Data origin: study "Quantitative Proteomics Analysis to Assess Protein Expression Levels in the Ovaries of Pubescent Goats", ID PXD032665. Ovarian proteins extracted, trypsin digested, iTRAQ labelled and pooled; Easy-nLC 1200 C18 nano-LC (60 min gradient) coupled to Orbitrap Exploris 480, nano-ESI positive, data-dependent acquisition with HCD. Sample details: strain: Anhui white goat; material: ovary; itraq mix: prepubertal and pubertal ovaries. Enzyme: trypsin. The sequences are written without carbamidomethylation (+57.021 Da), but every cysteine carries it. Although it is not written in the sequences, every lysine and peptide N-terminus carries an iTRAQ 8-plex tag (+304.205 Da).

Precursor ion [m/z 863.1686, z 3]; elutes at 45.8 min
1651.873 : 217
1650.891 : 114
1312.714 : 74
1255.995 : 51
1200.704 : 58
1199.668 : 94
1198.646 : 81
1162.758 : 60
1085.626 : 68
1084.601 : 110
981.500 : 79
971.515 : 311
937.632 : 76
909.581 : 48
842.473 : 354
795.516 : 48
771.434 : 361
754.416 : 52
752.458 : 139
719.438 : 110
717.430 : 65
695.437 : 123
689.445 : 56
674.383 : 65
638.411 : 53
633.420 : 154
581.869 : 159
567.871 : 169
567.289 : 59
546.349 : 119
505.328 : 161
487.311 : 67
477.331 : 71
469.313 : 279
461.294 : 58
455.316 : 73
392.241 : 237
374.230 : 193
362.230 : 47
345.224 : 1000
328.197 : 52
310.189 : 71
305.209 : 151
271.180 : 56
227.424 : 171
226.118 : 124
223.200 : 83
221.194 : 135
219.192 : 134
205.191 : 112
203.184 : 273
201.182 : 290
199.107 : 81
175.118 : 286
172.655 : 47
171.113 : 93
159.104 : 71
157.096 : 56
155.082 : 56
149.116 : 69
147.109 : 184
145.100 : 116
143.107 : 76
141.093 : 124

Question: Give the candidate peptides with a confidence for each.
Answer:
1. SLKPGALNNLEAPTIDGLR | near certain

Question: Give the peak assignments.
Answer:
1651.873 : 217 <n/a>
1650.891 : 114 <y16>
1312.714 : 74 <n/a>
1255.995 : 51 <n/a>
1200.704 : 58 <n/a>
1199.668 : 94 <n/a>
1198.646 : 81 <y11>
1162.758 : 60 <n/a>
1085.626 : 68 <n/a>
1084.601 : 110 <y10>
981.500 : 79 <n/a>
971.515 : 311 <y9>
937.632 : 76 <b3>
909.581 : 48 <n/a>
842.473 : 354 <y8>
795.516 : 48 <n/a>
771.434 : 361 <y7>
754.416 : 52 <y7-NH3>
752.458 : 139 <b9^2+>
719.438 : 110 <n/a>
717.430 : 65 <n/a>
695.437 : 123 <b8^2+>
689.445 : 56 <n/a>
674.383 : 65 <y6>
638.411 : 53 <b7^2+>
633.420 : 154 <n/a>
581.869 : 159 <b6^2+>
567.871 : 169 <n/a>
567.289 : 59 <int PGALNN>
546.349 : 119 <b5^2+>
505.328 : 161 <b2>
487.311 : 67 <n/a>
477.331 : 71 <a2>
469.313 : 279 <b3^2+>
461.294 : 58 <n/a>
455.316 : 73 <n/a>
392.241 : 237 <b1>
374.230 : 193 <n/a>
362.230 : 47 <n/a>
345.224 : 1000 <y3>
328.197 : 52 <y3-NH3>
310.189 : 71 <n/a>
305.209 : 151 <n/a>
271.180 : 56 <y2-NH3>
227.424 : 171 <n/a>
226.118 : 124 <int PGA>
223.200 : 83 <n/a>
221.194 : 135 <n/a>
219.192 : 134 <n/a>
205.191 : 112 <n/a>
203.184 : 273 <n/a>
201.182 : 290 <n/a>
199.107 : 81 <int PT>
175.118 : 286 <y1>
172.655 : 47 <n/a>
171.113 : 93 <int GL>
159.104 : 71 <n/a>
157.096 : 56 <n/a>
155.082 : 56 <int PG>
149.116 : 69 <n/a>
147.109 : 184 <n/a>
145.100 : 116 <n/a>
143.107 : 76 <n/a>
141.093 : 124 <n/a>